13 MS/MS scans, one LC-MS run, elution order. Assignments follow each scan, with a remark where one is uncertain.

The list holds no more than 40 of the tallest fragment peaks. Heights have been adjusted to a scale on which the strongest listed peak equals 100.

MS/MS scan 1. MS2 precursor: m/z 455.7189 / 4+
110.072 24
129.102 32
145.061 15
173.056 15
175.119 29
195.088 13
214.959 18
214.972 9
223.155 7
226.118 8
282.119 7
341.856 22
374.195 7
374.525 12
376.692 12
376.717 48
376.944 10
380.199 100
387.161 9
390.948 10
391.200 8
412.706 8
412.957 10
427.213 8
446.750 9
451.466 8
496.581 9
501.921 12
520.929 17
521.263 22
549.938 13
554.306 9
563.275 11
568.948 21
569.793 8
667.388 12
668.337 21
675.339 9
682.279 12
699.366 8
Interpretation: N(deam)GSGHIDDRDHLGNRR (0.95)
Modifications: deamidation on N1
Bond coverage: 8 of 15
Fragment assignments:
* 110.07 = immonium H
* 145.06 = a2
* 173.06 = b2
* 175.12 = y1
* 195.09 = int GH
* 282.12 = int SGH
* 341.86 = y8+++
* 376.72 = y6++
* 380.20 = y9+++
* 387.16 = int DDR
* 390.95 = y13++++
* 391.20 = y13++++ M+1
* 412.71 = y14++++
* 412.96 = y14++++ M+1
* 451.47 = precursor-NH3++++
* 501.92 = y12+++
* 520.93 = y13+++
* 521.26 = y13+++ M+1
* 549.94 = y14+++
* 568.95 = y15+++
* 569.79 = y9++
* 675.34 = y11-NH3++
* 682.28 = b7

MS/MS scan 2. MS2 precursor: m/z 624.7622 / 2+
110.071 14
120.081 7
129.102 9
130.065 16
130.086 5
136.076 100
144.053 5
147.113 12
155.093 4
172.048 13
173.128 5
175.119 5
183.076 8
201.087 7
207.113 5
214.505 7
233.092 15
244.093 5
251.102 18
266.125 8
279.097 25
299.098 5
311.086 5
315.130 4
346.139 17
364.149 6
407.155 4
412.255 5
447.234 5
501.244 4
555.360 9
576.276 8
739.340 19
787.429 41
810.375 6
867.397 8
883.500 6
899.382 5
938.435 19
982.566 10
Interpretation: unidentified

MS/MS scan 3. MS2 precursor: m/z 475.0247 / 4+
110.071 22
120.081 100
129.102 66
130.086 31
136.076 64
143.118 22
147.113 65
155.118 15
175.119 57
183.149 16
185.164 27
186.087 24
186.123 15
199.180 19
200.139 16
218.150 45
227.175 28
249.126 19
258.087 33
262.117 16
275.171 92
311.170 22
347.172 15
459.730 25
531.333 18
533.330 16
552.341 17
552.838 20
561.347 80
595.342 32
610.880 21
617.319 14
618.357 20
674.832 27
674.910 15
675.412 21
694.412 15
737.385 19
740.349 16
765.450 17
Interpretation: VGGATYQVPIE(me)VR(me)PARR (0.15) or VGGATYQVPIE(me)VRPAR(me)R (0.15) or VGGATYQVPIEVR(me)PAR(me)R (0.10)
Fragment assignments (top candidate):
* 129.10 = a2
* 136.08 = immonium Y
* 175.12 = y1
* 186.09 = int GGA
* 186.12 = a3
* 552.34 = y9-H2O++
* 552.84 = y9-NH3++
* 561.35 = y9++
* 610.88 = y10++
* 674.91 = y11++
* 675.41 = y11++ M+1

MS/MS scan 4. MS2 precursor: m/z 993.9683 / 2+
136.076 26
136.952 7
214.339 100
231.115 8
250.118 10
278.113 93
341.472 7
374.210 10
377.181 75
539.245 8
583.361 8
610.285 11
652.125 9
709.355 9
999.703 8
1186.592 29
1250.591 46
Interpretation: YNVMLDPDTEVVATM(ox)GSK picked at isotope +1 (0.90)
Modifications: oxidation on M15
Bond coverage: 6 of 17
Fragment assignments:
* 136.08 = immonium Y
* 231.12 = int VM
* 250.12 = a2
* 278.11 = b2
* 377.18 = b3
* 539.25 = y5
* 610.29 = y6
* 709.36 = y7
* 1186.59 = y12-CH4SO
* 1250.59 = y12

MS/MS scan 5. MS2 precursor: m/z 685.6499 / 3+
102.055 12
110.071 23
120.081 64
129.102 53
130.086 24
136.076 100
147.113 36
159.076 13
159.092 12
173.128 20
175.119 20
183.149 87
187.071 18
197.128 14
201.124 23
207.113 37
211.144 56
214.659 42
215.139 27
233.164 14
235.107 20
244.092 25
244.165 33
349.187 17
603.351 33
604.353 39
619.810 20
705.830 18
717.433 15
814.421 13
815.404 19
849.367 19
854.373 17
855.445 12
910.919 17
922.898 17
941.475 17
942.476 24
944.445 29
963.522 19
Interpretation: no peptide assigned

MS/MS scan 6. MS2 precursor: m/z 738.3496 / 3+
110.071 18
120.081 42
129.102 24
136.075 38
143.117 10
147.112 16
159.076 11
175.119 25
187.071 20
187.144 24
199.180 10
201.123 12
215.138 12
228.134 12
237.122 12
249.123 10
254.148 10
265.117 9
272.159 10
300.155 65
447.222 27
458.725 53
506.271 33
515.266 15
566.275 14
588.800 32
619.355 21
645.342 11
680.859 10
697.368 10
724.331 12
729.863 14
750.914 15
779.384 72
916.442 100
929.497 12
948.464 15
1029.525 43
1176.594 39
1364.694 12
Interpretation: M(ox)MSQAASN(deam)AKFLHC(cam)LPAYR (0.65) or M(ox)MSQ(deam)AASNAKFLHC(cam)LPAYR (0.15)
Fragment assignments (top candidate):
* 110.07 = immonium H
* 120.08 = immonium F
* 136.08 = immonium Y
* 159.08 = int AS
* 175.12 = y1
* 187.07 = int N(deam)A
* 458.73 = y7++
* 506.27 = y4
* 515.27 = y8++
* 588.80 = y9++
* 619.36 = y5
* 779.38 = y6
* 916.44 = y7
* 1029.53 = y8
* 1176.59 = y9

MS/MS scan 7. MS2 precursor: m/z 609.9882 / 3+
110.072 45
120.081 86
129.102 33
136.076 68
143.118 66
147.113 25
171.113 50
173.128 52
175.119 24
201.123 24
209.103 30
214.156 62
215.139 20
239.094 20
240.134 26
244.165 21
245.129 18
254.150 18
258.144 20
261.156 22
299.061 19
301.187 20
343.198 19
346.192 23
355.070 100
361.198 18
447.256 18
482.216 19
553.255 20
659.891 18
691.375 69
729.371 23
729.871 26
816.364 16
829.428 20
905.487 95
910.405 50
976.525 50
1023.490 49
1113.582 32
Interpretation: YQDRFEAIIPFSVNK picked at isotope +1 (0.90)
Modifications: none
Bond coverage: 6 of 14
Fragment assignments:
* 120.08 = immonium F
* 129.10 = y1-H2O
* 136.08 = immonium Y
* 147.11 = y1
* 261.16 = y2
* 343.20 = y3-NH3
* 346.19 = y6++
* 447.26 = y4
* 691.38 = y6
* 910.41 = b7
* 1023.49 = b8

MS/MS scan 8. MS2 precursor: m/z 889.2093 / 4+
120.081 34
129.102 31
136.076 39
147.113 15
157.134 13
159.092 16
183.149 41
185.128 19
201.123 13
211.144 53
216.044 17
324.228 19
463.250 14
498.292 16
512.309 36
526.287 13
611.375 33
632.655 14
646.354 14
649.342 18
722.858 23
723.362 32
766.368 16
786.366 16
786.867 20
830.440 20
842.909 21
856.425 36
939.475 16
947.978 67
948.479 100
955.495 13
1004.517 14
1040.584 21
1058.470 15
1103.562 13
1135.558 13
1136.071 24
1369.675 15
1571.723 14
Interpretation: IAGFKEASPIQ(deam)EM(ox)AIPIIEKGEDLVGQAHTGTGK picked at isotope +1 (0.40) or IAGFKEASPIQEM(ox)AIPIIEKGEDLVGQAHTGTGK picked at isotope +2 (0.15)
Fragment assignments (top candidate):
* 120.08 = immonium F
* 129.10 = y1-H2O
* 147.11 = y1
* 157.13 = a2
* 185.13 = b2
* 463.25 = y5
* 646.35 = b6
* 856.43 = y9
* 955.50 = y10
* 1369.68 = y14

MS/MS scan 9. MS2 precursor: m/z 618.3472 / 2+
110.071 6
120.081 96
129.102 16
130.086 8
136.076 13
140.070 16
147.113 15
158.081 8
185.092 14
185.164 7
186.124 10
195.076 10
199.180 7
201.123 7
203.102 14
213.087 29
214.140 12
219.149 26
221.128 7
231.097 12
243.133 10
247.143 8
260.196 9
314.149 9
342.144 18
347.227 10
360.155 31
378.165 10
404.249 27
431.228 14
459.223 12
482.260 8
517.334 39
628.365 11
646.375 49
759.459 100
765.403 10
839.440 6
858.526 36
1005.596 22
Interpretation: ETFVIE(me)VGSLK (0.45)
Fragment assignments:
* 120.08 = immonium F
* 129.10 = y1-H2O
* 130.09 = y1-NH3
* 147.11 = y1
* 201.12 = int SL
* 203.10 = a2
* 213.09 = b2-H2O
* 219.15 = int FV-CO
* 231.10 = b2
* 243.13 = int E(me)V
* 247.14 = int FV
* 260.20 = y2
* 347.23 = y3
* 360.16 = b3-H2O
* 378.17 = b3
* 404.25 = y4
* 459.22 = b4-H2O
* 628.37 = y6-H2O
* 646.38 = y6
* 759.46 = y7
* 858.53 = y8
* 1005.60 = y9

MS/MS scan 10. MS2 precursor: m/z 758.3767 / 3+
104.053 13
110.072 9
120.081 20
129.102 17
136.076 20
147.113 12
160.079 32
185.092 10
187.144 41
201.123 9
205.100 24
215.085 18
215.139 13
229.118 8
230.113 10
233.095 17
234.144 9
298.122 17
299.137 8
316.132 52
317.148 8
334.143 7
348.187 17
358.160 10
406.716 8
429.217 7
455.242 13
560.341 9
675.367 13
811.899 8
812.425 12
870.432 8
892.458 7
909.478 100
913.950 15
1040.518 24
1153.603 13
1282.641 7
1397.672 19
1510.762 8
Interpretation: unidentified

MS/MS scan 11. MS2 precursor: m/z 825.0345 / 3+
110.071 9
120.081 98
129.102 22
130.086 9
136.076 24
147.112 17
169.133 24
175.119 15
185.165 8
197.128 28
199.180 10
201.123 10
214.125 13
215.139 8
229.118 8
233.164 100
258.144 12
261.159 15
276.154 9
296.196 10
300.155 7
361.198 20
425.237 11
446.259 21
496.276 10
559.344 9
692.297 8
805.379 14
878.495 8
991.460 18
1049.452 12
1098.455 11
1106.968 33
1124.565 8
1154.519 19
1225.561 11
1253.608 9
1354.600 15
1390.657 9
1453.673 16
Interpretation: none found

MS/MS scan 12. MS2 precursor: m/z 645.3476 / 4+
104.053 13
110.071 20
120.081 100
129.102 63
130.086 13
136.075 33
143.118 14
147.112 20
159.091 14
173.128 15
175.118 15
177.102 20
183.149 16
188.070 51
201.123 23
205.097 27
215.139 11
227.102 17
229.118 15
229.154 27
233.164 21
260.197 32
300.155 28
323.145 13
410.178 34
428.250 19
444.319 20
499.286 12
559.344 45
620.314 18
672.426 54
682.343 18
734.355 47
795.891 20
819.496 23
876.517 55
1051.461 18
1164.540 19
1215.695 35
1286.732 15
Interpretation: no reliable match

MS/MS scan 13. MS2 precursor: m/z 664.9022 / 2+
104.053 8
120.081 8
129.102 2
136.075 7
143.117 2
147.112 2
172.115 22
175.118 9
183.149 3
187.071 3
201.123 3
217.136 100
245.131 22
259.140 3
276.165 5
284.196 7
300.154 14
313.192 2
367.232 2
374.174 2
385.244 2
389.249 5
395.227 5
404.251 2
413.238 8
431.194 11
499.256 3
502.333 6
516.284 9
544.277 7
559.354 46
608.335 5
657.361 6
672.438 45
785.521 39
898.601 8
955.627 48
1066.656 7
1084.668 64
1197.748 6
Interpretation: unknown

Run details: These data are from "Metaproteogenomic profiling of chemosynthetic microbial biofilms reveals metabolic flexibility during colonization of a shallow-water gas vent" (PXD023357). Proteins extracted in Laemmli buffer with DTT, sonication, 95 °C, then urea; SDS-PAGE in-gel tryptic digest; label-free nanoLC-MS/MS on C18 with Q Exactive HF, data-dependent top-20 HCD; X!Tandem search against metagenomes. Sample details: organism: microbial mat metagenome (Epsilon- and Gammaproteobacteria); material: filamentous microbial biofilm; setting: shallow-water marine gas vent, about 3 m depth; extract: total protein, Laemmli buffer and urea, in-gel trypsin digest; method: label-free nanoLC-MS/MS, C18, Q Exactive HF, data-dependent acquisition. The digesting enzyme was trypsin.